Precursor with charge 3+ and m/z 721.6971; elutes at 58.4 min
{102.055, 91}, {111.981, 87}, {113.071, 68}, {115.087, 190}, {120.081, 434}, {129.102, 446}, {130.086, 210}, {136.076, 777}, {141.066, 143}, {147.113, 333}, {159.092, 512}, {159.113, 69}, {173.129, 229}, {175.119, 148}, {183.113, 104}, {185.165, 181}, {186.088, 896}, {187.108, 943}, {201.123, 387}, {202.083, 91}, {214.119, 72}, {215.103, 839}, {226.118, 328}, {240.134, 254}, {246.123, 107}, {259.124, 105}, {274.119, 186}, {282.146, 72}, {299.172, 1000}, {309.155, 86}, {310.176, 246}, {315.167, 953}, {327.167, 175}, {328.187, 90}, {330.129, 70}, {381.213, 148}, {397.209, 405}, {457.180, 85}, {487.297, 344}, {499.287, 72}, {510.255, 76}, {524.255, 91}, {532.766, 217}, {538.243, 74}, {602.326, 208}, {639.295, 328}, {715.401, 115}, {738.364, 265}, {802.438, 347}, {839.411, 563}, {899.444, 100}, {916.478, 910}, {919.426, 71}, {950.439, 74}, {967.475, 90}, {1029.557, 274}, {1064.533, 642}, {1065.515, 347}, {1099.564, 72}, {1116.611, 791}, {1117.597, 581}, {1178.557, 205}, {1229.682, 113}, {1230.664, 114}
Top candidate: NAILSWNSVNPQTVEEAYK [99%]
Modified residues: none | Error: +2.3 ppm | Share of listed intensity explained: 42% | Cleavages seen: 13 of 18 | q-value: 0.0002 | From protein: Family 1 extracellular solute-binding protein (TPE_2451, S5ZWW4) | Residues: 403-421 | Neutral mass: 2162.069 Da | Order taken from the database: N1-A2, L4-S5, W6-V9
Matched peaks: 102.06 = imm E | 129.10 = y1-H2O | 130.09 = y1-NH3 | 136.08 = imm Y | 147.11 = y1 | 159.09 = imm W | 186.09 = b2 | 282.15 = b3-NH3 | 299.17 = b3 | 309.16 = internal PQT-H2O | 310.18 = y2 | 327.17 = internal PQT | 330.13 = internal EEA | 381.21 = y3 | 499.29 = b5 | 510.26 = y4 | 524.26 = y9-NH3++ | 532.77 = y9++ | 639.30 = y5 | 738.36 = y6 | 839.41 = y7 | 950.44 = y8-NH3 | 967.48 = y8 | 1064.53 = y9 | 1099.56 = b10 | 1178.56 = y10
Probably co-isolated: DVISINSLDNVVR/2 at m/z 722.40, with 175.12 = y1 | 215.10 = b2 | 328.19 = b3 | 487.30 = y4 | 602.33 = y5 | 802.44 = y7 | 916.48 = y8 | 1229.68 = y11

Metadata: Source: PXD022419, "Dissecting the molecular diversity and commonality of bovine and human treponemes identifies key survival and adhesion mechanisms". Experimental condition: organism: Treponema pedis; material: cell pellet. The sample was digested using trypsin. Acquisition was done on Q Exactive.